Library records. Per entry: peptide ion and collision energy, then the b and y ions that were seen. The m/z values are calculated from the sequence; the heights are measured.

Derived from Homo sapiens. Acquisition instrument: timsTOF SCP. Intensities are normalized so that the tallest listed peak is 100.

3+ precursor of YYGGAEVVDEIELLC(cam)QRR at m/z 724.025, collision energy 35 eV
mass_to_charge 327.134 | rel_int 34 | ann b(2)
mass_to_charge 384.155 | rel_int 35 | ann b(3)
mass_to_charge 608.827 | rel_int 53 | ann y(9)^2
mass_to_charge 619.309 | rel_int 16 | ann y(4)
mass_to_charge 666.340 | rel_int 54 | ann y(10)^2
mass_to_charge 715.875 | rel_int 42 | ann y(11)^2
mass_to_charge 732.393 | rel_int 28 | ann y(5)
mass_to_charge 765.409 | rel_int 44 | ann y(12)^2
mass_to_charge 829.930 | rel_int 42 | ann y(13)^2
mass_to_charge 845.477 | rel_int 36 | ann y(6)
mass_to_charge 865.449 | rel_int 37 | ann y(14)^2
mass_to_charge 893.959 | rel_int 34 | ann y(15)^2
mass_to_charge 922.470 | rel_int 100 | ann y(16)^2
mass_to_charge 1004.002 | rel_int 56 | ann y(17)^2

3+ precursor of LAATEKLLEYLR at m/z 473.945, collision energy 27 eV
mass_to_charge 451.266 | rel_int 73 | ann y(3)
mass_to_charge 580.309 | rel_int 25 | ann y(4)
mass_to_charge 618.353 | rel_int 100 | ann y(10)^2
mass_to_charge 653.872 | rel_int 25 | ann y(11)^2
mass_to_charge 693.393 | rel_int 92 | ann y(5)
mass_to_charge 806.477 | rel_int 31 | ann y(6)

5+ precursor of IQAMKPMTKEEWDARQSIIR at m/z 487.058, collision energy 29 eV
mass_to_charge 242.150 | rel_int 10 | ann b(2)
mass_to_charge 288.203 | rel_int 58 | ann y(2)
mass_to_charge 313.187 | rel_int 96 | ann b(3)
mass_to_charge 422.262 | rel_int 100 | ann y(7)^2
mass_to_charge 479.775 | rel_int 64 | ann y(8)^2
mass_to_charge 488.319 | rel_int 56 | ann y(4)
mass_to_charge 515.283 | rel_int 40 | ann b(9)^2
mass_to_charge 572.815 | rel_int 58 | ann y(9)^2
mass_to_charge 616.378 | rel_int 83 | ann y(5)
mass_to_charge 637.336 | rel_int 81 | ann y(10)^2
mass_to_charge 701.857 | rel_int 59 | ann y(11)^2
mass_to_charge 765.905 | rel_int 63 | ann y(12)^2
mass_to_charge 816.429 | rel_int 54 | ann y(13)^2
mass_to_charge 843.516 | rel_int 27 | ann y(7)
mass_to_charge 881.949 | rel_int 67 | ann y(14)^2
mass_to_charge 901.463 | rel_int 74 | ann b(8)
mass_to_charge 930.475 | rel_int 56 | ann y(15)^2

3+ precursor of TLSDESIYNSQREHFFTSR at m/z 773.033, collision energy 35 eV
mass_to_charge 262.151 | rel_int 69 | ann y(2)
mass_to_charge 510.267 | rel_int 82 | ann y(4)
mass_to_charge 546.241 | rel_int 100 | ann b(5)
mass_to_charge 657.336 | rel_int 58 | ann y(5)
mass_to_charge 762.352 | rel_int 31 | ann b(13)^2
mass_to_charge 842.913 | rel_int 86 | ann y(13)^2
mass_to_charge 886.429 | rel_int 55 | ann y(14)^2
mass_to_charge 1008.464 | rel_int 82 | ann y(16)^2
mass_to_charge 1051.980 | rel_int 92 | ann y(17)^2

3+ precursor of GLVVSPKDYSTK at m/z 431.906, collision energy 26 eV
mass_to_charge 270.181 | rel_int 94 | ann b(3)
mass_to_charge 371.193 | rel_int 79 | ann y(6)^2
mass_to_charge 419.719 | rel_int 67 | ann y(7)^2
mass_to_charge 463.235 | rel_int 100 | ann y(8)^2
mass_to_charge 498.256 | rel_int 63 | ann y(4)
mass_to_charge 512.769 | rel_int 53 | ann y(9)^2
mass_to_charge 562.303 | rel_int 97 | ann y(10)^2
mass_to_charge 613.283 | rel_int 47 | ann y(5)
mass_to_charge 741.378 | rel_int 65 | ann y(6)
mass_to_charge 838.430 | rel_int 29 | ann y(7)